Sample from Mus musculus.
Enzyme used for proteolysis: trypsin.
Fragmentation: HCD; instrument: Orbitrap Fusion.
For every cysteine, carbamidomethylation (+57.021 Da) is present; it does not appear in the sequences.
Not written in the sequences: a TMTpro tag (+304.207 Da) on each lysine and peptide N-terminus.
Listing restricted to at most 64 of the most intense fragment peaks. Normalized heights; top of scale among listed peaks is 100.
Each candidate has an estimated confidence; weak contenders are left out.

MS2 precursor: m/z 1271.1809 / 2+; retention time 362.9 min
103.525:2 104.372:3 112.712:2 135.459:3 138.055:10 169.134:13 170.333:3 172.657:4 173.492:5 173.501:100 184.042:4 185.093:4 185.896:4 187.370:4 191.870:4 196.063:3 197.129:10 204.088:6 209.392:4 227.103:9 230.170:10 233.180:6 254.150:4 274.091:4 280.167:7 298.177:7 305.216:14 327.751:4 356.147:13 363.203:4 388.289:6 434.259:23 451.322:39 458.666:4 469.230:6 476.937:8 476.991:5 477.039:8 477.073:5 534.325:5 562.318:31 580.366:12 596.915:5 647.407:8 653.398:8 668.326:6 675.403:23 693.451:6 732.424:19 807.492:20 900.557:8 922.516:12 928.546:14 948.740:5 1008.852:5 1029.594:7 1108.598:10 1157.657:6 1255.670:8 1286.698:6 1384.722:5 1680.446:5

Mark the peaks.
451.322 (y1 +K), 580.366 (y2 +E), 693.451 (y3 +L), 807.492 (y4 +N), 922.516 (y5 +D), 1108.598 (y6 +W), 1255.670 (y7 +F), 1384.722 (y8 +E), 434.259 (b1 +E), 562.318 (b2 +Q), 675.403 (b3 +L), 732.424 (b4 +G), 928.546 (b6 +PV), 1029.594 (b7 +T), 1157.657 (b8 +Q), 1286.698 (b9 +E), 534.325 (a2), 647.407 (a3), 900.557 (a6), 169.134 (int. PV-CO), 197.129 (int. PV), 254.150 (int. GPV), 280.167 (int. PVT-H2O), 298.177 (int. PVT), 305.216 (intact tag)

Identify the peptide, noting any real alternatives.
1. EQLGPVTQEFWDNLEK: very high, 99%

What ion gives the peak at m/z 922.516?
m/z 922.516 is y5: the last 5 residues (DNLEK), charge 1+.

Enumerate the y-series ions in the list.
y1, y2, y3, y4, y5, y6, y7 and y8.

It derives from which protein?
Apolipoprotein A-I (APOA1, P15497, Bos taurus), residues 85 to 100.